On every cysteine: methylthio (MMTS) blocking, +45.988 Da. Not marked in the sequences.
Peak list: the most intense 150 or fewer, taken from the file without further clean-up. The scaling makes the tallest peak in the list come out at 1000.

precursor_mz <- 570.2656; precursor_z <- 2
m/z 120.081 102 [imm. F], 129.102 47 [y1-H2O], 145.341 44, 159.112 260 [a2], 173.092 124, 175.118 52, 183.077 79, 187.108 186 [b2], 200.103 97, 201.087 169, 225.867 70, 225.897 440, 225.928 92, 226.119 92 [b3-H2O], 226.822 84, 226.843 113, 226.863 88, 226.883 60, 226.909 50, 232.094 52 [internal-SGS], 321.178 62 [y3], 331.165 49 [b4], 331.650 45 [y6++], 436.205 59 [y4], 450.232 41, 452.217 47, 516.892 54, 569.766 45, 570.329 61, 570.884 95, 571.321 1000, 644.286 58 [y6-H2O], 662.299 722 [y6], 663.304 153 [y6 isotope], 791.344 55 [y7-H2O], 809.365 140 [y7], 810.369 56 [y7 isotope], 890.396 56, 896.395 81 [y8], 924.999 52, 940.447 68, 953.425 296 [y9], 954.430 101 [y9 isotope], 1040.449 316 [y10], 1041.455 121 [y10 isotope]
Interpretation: VSGSFPEDSSK (prob. 99%)
Elemental formula: C48H74N12O20; Calculated monoisotopic mass: 1138.5142 Da; Precursor mass error: +2.1 ppm; Matched intensity: 50%; Taxon: Homo sapiens; Measured neutral mass: 1138.517 Da

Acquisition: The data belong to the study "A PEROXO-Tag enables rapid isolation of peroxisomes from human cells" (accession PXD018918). Organism of origin: Homo sapiens. Experimental condition: strain: HEK293T; material: peroxisome immunoprecipitate; extract: anti-HA immunoprecipitation (PEROXO-IP); pool: Control-PEROXO and HA-PEROXO cells combined, high pH fractionated. Peptides were produced with trypsin as the protease. Fragmentation: HCD; instrument: Q Exactive HF-X.